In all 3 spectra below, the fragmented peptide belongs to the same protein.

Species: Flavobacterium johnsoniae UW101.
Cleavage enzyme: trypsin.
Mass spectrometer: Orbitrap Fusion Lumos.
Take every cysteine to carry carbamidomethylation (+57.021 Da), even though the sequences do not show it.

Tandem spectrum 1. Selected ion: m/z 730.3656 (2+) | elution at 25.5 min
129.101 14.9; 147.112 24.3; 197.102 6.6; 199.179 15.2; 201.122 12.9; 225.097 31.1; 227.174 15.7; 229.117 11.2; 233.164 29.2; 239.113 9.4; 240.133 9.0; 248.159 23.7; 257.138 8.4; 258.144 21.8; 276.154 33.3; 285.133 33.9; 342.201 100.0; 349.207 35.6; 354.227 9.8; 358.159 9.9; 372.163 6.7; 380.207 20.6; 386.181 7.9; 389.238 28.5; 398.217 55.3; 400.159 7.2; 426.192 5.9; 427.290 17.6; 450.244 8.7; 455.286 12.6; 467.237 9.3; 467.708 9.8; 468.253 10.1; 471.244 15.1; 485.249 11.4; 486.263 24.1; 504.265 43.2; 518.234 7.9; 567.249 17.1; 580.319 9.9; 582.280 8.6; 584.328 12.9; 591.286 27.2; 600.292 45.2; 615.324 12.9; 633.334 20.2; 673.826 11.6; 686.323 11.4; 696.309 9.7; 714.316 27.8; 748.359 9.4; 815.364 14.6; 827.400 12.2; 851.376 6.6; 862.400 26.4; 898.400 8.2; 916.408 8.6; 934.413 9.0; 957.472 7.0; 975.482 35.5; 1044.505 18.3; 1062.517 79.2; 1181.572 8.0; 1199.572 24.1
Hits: {"LFHSINDFHTTK": "high, 99%"}
Ion assignments:
m/z 129.101: y1-H2O
m/z 147.112: y1
m/z 197.102: internal-HS-CO
m/z 201.122: internal-SI
m/z 225.097: internal-HS
m/z 233.164: a2
m/z 239.113: internal-HT
m/z 248.159: y2
m/z 257.138: internal-FH-CO
m/z 285.133: internal-FH
m/z 349.207: y3
m/z 372.163: internal-FHS
m/z 380.207: b3-H2O
m/z 386.181: internal-FHT
m/z 398.217: b3
m/z 400.159: internal-DFH
m/z 467.237: b4-H2O
m/z 468.253: y4-H2O
m/z 485.249: b4
m/z 486.263: y4
m/z 580.319: b5-H2O
m/z 591.286: y10-H2O++
m/z 600.292: y10++
m/z 615.324: y5-H2O
m/z 633.334: y5
m/z 673.826: y11++
m/z 748.359: y6
m/z 827.400: b7
m/z 862.400: y7
m/z 957.472: y8-H2O
m/z 975.482: y8
m/z 1044.505: y9-H2O
m/z 1062.517: y9
m/z 1181.572: y10-H2O
m/z 1199.572: y10

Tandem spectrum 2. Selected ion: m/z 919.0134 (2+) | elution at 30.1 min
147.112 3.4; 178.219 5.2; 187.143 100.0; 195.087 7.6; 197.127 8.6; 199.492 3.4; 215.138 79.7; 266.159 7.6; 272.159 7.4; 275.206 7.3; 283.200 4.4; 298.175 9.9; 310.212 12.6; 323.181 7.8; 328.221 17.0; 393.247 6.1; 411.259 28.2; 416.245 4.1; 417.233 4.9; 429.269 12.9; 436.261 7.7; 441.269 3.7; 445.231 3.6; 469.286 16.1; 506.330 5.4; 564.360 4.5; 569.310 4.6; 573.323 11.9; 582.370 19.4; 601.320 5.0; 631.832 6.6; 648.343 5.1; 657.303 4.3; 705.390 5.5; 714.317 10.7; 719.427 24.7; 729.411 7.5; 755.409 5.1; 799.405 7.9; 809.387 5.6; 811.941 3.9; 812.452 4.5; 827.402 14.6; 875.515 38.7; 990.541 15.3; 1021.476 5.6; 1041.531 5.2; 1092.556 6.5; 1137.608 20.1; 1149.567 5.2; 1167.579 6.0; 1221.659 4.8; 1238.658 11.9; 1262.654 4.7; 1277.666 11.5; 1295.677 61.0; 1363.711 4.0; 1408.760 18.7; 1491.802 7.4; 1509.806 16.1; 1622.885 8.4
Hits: {"TILTLGTFDGVHIGHKK": "high, 99%"}
Ion assignments:
m/z 147.112: y1
m/z 187.143: a2
m/z 195.087: internal-GH
m/z 197.127: b2-H2O
m/z 215.138: b2
m/z 266.159: internal-HK
m/z 272.159: internal-TLG
m/z 275.206: y2
m/z 310.212: b3-H2O
m/z 323.181: internal-GHK
m/z 328.221: b3
m/z 411.259: b4-H2O
m/z 429.269: b4
m/z 436.261: internal-IGHK
m/z 445.231: internal-HIGH
m/z 469.286: y4
m/z 569.310: y10++
m/z 582.370: y5
m/z 648.343: y12++
m/z 719.427: y6
m/z 755.409: y14++
m/z 875.515: y8
m/z 990.541: y9
m/z 1137.608: y10
m/z 1238.658: y11
m/z 1277.666: y12-H2O
m/z 1295.677: y12
m/z 1408.760: y13
m/z 1491.802: y14-H2O
m/z 1509.806: y14
m/z 1622.885: y15

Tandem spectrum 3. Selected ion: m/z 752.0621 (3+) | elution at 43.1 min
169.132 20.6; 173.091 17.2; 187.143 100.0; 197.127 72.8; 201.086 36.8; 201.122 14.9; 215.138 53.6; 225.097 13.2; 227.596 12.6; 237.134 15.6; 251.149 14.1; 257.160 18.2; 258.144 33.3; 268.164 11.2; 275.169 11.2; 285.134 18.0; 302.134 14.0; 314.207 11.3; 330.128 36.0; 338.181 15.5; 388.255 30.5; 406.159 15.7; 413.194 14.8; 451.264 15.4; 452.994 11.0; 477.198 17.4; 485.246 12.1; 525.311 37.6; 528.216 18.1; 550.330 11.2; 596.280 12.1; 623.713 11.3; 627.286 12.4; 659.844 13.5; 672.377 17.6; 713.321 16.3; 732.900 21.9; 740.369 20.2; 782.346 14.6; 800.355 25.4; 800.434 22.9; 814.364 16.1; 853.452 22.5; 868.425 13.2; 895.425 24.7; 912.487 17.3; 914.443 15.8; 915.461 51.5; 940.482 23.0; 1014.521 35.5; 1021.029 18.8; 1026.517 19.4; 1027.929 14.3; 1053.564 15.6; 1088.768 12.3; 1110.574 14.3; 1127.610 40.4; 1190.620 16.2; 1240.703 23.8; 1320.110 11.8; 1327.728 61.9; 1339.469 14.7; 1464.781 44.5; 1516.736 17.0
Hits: {"LTAEEFVHSILVDQFHIQK": "high, 99%"}
Ion assignments:
m/z 173.091: internal-TA
m/z 187.143: a2
m/z 197.127: b2-H2O
m/z 201.086: internal-AE
m/z 201.122: internal-SI
m/z 215.138: b2
m/z 225.097: internal-HS
m/z 237.134: internal-VH
m/z 251.149: internal-HI
m/z 257.160: y2-H2O
m/z 258.144: y2-NH3
m/z 268.164: b3-H2O
m/z 275.169: y2
m/z 285.134: internal-FH
m/z 302.134: internal-TAE
m/z 314.207: internal-SIL
m/z 330.128: internal-AEE
m/z 338.181: internal-HSI
m/z 388.255: y3
m/z 406.159: internal-EEF
m/z 413.194: internal-QFH
m/z 451.264: internal-HSIL
m/z 477.198: internal-AEEF
m/z 525.311: y4
m/z 528.216: internal-DQFH
m/z 672.377: y5
m/z 732.900: y12++
m/z 800.434: y6
m/z 915.461: y7
m/z 1014.521: y8
m/z 1110.574: y9-NH3
m/z 1127.610: y9
m/z 1240.703: y10
m/z 1327.728: y11
m/z 1464.781: y12

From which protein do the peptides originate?
Riboflavin biosynthesis protein (Fjoh_0799, A5FLS9).

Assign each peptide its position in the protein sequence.
LFHSINDFHTTK (3-14), TILTLGTFDGVHIGHKK (16-32), LTAEEFVHSILVDQFHIQK (100-118).

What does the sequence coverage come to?
Out of 310 residues, 48; that is 15%.